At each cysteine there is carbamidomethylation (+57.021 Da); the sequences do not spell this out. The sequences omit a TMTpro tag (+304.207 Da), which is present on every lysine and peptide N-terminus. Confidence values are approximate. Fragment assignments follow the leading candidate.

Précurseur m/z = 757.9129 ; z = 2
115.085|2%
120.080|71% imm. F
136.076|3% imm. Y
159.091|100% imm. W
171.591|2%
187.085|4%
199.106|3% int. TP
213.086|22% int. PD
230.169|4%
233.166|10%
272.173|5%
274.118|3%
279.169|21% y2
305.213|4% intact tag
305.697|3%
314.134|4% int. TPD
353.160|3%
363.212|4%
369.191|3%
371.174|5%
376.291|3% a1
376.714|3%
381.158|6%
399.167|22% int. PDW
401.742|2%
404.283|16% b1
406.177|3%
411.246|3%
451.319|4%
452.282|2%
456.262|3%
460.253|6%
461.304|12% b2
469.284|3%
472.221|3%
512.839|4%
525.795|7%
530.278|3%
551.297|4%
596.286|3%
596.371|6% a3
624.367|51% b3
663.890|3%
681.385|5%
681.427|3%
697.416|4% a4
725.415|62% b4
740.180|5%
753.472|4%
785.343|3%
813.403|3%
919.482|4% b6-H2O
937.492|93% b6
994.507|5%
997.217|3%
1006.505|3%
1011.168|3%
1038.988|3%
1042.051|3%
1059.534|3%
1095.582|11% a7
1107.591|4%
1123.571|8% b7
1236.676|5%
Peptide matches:
- VGYTPDWIFL | 99%
PTMs: only the fixed ones
Elemental formula: C69[13C]7H108N12[15N]2O18
Precursor mass error: -1.9 ppm
Bonds covered: 7 of 9
Observed mass: 1513.811 Da
Specificity: one end was not made by the enzyme
Order not fixed by the main ion series: P5-D6, F9-L10

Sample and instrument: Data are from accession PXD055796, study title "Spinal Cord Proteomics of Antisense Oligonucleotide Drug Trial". The specimen is from Homo sapiens. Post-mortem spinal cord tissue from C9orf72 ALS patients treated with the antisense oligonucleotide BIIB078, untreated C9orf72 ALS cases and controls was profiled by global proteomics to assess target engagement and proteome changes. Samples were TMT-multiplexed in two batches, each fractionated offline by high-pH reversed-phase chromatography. Sample conditions: run type: fraction series; material: spinal cord tissue; extract: high-pH reversed-phase peptide fraction; fraction: 06. The protein sample was treated with trypsin for digestion. Note that the data were acquired on Orbitrap Astral with HCD fragmentation.